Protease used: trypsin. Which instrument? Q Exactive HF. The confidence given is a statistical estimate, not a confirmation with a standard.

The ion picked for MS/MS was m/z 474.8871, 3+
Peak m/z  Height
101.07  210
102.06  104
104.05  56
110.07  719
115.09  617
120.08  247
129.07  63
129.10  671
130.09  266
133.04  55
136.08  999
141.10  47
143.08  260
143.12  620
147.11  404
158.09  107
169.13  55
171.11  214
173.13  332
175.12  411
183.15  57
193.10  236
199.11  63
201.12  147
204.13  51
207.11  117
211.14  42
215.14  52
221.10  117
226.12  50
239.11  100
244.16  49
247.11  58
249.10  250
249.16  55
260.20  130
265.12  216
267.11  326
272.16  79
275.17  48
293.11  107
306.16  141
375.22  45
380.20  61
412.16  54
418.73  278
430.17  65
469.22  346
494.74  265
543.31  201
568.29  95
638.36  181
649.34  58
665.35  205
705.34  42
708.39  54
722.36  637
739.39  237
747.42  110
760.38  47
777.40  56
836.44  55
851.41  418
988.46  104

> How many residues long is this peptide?
The peptide is 12 residues long.

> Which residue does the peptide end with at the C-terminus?
R = arginine.

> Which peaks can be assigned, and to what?
y1 +R 175.12, y2 +M 306.16, y3 +Y 469.22, y4 +V 568.29, y5 +P 665.35, y6 +G 722.36, y7 +E 851.41, y8 +H 988.46, y8 2+ 494.74, b2 +AA 143.08, y1-NH3 158.09, y6-NH3 705.34, a2 115.09, EH-CO internal 239.11, EH-H2O internal 249.10, YE-CO internal 265.12, EH internal 267.11, YE internal 293.11, YEH-H2O internal 412.16, YEH internal 430.17, imm(E) 102.06, imm(M) 104.05, imm(H) 110.07, imm(Y) 136.08

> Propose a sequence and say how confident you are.
AAYEHEGPVYMR (prob. 0.99)

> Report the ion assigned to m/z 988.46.
m/z 988.46 is identified as y8, representing the last 8 residues (HEGPVYMR), charge 1+.

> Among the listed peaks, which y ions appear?
y1, y2, y3, y4, y5, y6, y7 and y8.